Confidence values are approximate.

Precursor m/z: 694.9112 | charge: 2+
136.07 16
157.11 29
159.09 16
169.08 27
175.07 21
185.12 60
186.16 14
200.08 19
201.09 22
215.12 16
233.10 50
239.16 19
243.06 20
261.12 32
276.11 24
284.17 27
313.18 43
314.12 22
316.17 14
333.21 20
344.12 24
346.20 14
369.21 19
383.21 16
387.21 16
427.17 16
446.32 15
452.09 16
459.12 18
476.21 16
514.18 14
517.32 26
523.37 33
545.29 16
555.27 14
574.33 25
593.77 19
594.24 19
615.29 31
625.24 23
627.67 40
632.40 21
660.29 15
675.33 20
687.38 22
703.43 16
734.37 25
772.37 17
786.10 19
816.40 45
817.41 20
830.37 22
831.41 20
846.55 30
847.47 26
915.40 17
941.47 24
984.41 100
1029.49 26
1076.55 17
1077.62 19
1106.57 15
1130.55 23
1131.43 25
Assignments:
333.21  y3 +SVK
446.32  y4 +L
545.29  y5 +V
632.40  y6 +S
846.55  y8 +IT
1076.55  y10 +MV
185.12  b2 +IA
313.18  b3 +Q
316.17  y3-NH3
427.17  b4-NH3
157.11  a2
Likeliest peptide: IAQMVITSVLSVK (99%)
Molecular formula: C62H113N15O18S; Protein's organism: Trichodesmium erythraeum; Stretches of unproven order: I1-A2, M4-V5, I6-T7, S11-K13

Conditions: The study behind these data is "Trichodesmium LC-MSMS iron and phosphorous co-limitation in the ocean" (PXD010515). Sampled organism(s): Trichodesmium erythraeum IMS101. Experimental condition: strain: IMS101. The proteins were cleaved with trypsin. Mass spectrometer used: Orbitrap Fusion. MS2 resolution: low (0.5 m/z tolerance).